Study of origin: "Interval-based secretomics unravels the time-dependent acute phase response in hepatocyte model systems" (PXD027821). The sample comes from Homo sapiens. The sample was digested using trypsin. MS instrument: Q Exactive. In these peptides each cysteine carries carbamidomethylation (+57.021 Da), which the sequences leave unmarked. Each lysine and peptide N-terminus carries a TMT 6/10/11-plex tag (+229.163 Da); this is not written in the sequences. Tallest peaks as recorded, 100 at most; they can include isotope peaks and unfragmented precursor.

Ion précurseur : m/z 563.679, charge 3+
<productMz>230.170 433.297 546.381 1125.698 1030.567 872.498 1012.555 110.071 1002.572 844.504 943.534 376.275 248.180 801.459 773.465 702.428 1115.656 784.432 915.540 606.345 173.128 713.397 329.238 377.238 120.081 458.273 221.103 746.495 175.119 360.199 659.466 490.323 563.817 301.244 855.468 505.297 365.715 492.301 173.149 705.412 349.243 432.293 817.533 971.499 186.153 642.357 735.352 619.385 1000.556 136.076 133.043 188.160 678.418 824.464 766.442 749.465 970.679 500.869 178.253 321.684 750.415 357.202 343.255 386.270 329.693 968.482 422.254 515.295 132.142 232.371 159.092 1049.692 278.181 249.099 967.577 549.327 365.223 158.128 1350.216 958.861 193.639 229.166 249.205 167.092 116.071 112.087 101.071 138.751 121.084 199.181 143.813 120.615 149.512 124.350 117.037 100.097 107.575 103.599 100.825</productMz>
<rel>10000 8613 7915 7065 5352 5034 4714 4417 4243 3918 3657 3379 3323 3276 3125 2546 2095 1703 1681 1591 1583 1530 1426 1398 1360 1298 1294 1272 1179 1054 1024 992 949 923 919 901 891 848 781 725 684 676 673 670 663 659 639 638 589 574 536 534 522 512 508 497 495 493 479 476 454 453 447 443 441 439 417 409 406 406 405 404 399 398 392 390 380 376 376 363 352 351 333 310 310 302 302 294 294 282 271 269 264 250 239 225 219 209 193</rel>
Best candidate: RLCAAAASILGK
Conf.: 0.99
Mods: only the fixed ones | Calculated monoisotopic mass: 1688.0173 Da | Backbone bonds with an ion: 9 of 11 | Neutral mass: 1688.015 Da
Annotated peaks:
112.087	Imm-R-NH3
133.043	Imm-C(cam)
193.639	b1++
230.170	tag ion
321.684	b3-NH3++
357.202	b4-NH3++
365.715	b4++
376.275	y1+
386.270	b1+
433.297	y2+
546.381	y3+
642.357	b3-NH3+
659.466	y4+
713.397	b4-NH3+
746.495	y5+
773.465	a5+
784.432	b5-NH3+
801.459	b5+
817.533	y6+
844.504	a6+
855.468	b6-NH3+
872.498	b6+
915.540	a7+
943.534	b7+
1002.572	a8+
1012.555	b8-H2O+
1030.567	b8+